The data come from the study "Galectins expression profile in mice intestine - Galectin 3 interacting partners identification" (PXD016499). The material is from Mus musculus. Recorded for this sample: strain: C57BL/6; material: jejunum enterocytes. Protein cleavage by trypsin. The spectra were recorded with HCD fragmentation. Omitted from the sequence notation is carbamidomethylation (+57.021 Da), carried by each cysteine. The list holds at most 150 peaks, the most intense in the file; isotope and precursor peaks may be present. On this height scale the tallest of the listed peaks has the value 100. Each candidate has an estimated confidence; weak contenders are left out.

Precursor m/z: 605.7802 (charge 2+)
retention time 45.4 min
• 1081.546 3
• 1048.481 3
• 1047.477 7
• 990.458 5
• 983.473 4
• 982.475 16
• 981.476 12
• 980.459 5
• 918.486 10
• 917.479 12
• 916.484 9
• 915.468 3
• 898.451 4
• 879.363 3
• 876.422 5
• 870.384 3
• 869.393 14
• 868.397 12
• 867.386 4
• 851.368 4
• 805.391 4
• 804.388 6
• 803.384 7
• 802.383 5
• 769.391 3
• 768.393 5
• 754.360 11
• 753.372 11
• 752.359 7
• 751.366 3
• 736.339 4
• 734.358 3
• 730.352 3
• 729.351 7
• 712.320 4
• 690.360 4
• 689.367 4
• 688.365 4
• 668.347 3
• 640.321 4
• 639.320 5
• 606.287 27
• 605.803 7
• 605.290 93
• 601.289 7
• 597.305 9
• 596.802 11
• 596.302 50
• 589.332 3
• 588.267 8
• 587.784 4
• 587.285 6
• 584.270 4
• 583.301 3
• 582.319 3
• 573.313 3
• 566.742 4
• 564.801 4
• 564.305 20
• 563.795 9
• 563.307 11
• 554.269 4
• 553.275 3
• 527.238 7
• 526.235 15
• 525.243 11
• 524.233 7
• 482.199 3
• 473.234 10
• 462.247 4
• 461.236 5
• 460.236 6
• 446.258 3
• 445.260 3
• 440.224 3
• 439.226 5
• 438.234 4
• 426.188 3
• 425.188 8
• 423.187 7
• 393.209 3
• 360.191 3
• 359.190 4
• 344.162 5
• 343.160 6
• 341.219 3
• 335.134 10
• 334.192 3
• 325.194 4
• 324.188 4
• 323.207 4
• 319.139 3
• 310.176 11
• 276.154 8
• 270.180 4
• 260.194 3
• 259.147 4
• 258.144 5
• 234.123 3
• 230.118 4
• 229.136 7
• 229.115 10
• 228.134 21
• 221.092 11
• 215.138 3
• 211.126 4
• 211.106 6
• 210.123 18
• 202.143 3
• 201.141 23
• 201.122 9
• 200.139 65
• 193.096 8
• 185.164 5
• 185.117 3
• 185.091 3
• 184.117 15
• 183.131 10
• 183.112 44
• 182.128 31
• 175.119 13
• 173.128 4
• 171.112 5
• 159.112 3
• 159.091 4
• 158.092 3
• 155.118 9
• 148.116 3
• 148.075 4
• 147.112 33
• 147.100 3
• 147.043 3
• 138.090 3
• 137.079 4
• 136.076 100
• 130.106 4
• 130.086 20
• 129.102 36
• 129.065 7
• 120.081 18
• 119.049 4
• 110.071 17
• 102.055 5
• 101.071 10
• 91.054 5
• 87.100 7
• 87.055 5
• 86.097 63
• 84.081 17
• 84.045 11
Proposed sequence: YGNFQQYYK - 0.99
PTMs: none
Formula: C58H75N13O16
Mass error: +0.3 ppm
Bonds covered: 8 of 8
Observed mass: 1209.546 Da
Peak assignments: 84.045 = Imm-Q-NH3 | 84.081 = Imm-K-NH3 | 87.055 = Imm-N | 101.071 = Imm-Q | 120.081 = Imm-F | 129.102 = y(1)-H2O | 130.086 = y(1)-NH3 | 130.106 = y(1)-H2O M+1 | 136.076 = Imm-Y | 137.079 = Imm-Y M+1 | 147.112 = y(1) | 148.116 = y(1) M+1 | 193.096 = a(2) | 221.092 = b(2) | 310.176 = y(2) | 319.139 = GNF internal | 335.134 = b(3) | 473.234 = y(3) | 482.199 = b(4) | 584.270 = y(4)-NH3 | 601.289 = y(4) | 712.320 = y(5)-NH3 | 729.351 = y(5) | 730.352 = y(5) M+1 | 876.422 = y(6) | 990.458 = y(7) | 1047.477 = y(8) | 1048.481 = y(8) M+1